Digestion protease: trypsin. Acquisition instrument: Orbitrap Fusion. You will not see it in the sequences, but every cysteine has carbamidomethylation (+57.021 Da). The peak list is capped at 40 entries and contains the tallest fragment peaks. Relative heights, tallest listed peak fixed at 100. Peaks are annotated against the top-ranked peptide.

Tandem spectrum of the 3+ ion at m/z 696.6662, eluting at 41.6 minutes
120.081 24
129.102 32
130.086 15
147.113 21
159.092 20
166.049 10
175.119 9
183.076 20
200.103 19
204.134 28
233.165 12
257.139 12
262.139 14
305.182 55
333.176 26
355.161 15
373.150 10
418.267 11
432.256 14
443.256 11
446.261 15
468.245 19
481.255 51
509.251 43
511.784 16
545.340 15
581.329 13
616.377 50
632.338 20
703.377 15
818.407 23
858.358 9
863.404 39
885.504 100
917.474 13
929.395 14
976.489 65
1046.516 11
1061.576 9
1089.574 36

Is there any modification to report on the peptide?
No modification to report.

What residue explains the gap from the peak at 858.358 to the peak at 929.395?
The gap comes to 71.037. The residue that fits is alanine (A), residue mass 71.037.

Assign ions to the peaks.
147.113,y1 +K
262.139,y2 +D
333.176,y3 +A
446.261,y4 +L
632.338,y5 +W
703.377,y6 +A
818.407,y7 +D
917.474,y8 +V
1046.516,y9 +E
200.103,b2 +AQ
858.358,b7
929.395,b8 +A
129.102,y1-H2O
130.086,y1-NH3
183.076,b2-NH3
373.150,int(DAW)
120.081,immonium F
159.092,immonium W

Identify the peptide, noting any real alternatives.
AQQFMHDALEVDAWLADK
Probability: 99%
Other possibilities: none

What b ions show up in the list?
b2, b7 and b8.

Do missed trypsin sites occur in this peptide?
Zero.

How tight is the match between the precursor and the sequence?
Calculated m/z 696.6667 implies an error of -0.7 ppm.

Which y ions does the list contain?
y1, y2, y3, y4, y5, y6, y7, y8 and y9.